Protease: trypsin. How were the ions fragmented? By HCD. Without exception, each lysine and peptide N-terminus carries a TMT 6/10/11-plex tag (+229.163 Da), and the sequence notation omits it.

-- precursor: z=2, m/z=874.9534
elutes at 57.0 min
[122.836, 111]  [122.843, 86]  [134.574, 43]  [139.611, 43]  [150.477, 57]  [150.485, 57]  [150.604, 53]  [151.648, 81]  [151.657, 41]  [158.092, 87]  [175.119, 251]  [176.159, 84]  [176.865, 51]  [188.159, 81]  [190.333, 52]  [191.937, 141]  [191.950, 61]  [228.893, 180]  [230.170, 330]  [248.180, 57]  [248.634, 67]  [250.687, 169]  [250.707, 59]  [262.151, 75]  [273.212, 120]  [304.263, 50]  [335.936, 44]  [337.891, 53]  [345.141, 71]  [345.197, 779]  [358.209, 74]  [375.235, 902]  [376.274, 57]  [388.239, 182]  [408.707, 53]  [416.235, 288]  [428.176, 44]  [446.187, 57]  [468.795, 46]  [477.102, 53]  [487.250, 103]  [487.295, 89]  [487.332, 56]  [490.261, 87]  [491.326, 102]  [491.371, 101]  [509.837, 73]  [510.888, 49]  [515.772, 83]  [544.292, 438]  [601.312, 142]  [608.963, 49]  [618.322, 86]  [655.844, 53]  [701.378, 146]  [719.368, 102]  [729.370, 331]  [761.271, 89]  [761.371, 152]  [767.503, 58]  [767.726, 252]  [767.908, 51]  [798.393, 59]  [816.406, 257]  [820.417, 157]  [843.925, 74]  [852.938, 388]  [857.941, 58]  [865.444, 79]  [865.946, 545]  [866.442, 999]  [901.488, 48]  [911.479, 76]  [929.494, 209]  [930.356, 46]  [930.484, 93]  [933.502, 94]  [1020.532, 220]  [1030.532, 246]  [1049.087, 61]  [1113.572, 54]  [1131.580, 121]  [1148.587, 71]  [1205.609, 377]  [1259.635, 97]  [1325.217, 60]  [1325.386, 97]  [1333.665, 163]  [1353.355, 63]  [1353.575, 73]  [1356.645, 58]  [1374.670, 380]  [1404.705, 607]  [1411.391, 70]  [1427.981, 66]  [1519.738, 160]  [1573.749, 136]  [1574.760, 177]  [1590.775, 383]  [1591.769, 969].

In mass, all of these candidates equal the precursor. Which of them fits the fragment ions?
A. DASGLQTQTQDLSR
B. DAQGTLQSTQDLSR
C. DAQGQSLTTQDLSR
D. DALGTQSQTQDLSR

C, DAQGQSLTTQDLSR. The b and y ion matches total 15 for A, 19 for B, 24 for C and 15 for D.

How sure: near certain, 99%
Marked peaks: 158.09 = y1-NH3; 175.12 = y1; 230.17 = intact tag; 262.15 = y2; 345.14 = TQD internal; 345.20 = b1; 358.21 = y3-NH3; 375.24 = y3; 388.24 = a2; 416.24 = b2; 446.19 = TTQD internal; 490.26 = y4; 544.29 = b3; 601.31 = b4; 618.32 = y5; 701.38 = a5; 719.37 = y6; 729.37 = b5; 798.39 = b6-H2O; 816.41 = b6; 820.42 = y7; 865.95 = prec-H2O++; 866.44 = prec-NH3++; 901.49 = a7; 911.48 = b7-H2O; 929.49 = b7; 933.50 = y8; 1020.53 = y9; 1030.53 = b8; 1113.57 = b9-H2O; 1131.58 = b9; 1148.59 = y10; 1205.61 = y11; 1259.64 = b10; 1333.67 = y12; 1356.65 = b11-H2O; 1374.67 = b11; 1404.71 = y13